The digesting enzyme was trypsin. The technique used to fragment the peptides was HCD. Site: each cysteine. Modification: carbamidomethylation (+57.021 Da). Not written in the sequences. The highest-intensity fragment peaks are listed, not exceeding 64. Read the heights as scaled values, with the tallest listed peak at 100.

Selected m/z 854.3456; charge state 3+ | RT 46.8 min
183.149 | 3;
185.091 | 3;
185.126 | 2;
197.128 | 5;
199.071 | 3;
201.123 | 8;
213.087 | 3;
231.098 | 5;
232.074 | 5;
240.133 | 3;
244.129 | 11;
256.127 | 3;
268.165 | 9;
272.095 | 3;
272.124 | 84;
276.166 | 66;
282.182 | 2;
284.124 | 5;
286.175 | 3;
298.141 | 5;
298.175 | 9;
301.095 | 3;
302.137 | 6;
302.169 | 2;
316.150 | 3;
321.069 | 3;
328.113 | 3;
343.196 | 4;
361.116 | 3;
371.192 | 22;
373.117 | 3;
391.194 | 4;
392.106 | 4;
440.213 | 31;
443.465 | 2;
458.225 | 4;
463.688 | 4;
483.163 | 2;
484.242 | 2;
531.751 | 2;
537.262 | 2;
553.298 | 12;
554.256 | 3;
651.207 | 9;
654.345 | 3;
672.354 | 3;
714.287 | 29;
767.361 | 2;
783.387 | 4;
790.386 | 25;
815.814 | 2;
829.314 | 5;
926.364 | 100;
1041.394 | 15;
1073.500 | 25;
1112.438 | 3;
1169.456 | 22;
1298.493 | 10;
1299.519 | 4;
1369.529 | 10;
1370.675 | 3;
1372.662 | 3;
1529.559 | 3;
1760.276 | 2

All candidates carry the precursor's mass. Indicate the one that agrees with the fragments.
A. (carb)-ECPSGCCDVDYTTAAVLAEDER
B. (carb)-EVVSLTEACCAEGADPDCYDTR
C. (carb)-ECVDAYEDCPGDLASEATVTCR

B
Matches (b and y ions) = 0 for A, 17 for B and 0 for C.

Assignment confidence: high
Peak labels: 276.17 y2, 391.19 y3, 554.26 y4, 714.29 y5, 829.31 y6, 926.36 y7, 463.69 y7^2, 1041.39 y8, 1112.44 y9, 1169.46 y10, 1298.49 y11, 1369.53 y12, 1529.56 y13, 272.12 b2, 371.19 b3, 458.23 b4, 672.35 b6, 440.21 b4-H2O, 553.30 b5-H2O, 654.35 b6-H2O, 783.39 b7-H2O, 244.13 a2, 343.20 a3, 185.09 internal DP-CO, 201.12 internal SL, 213.09 internal DP, 231.10 internal TE, 232.07 internal AC, 268.17 internal VVS-H2O, 284.12 internal ADP, 286.18 internal VVS, 302.14 internal TEA, 302.17 internal SLT, 321.07 internal CC, 328.11 internal DPD, 361.12 internal EAC, 373.12 internal PDC, 392.11 internal ACC, 651.21 internal PDCYD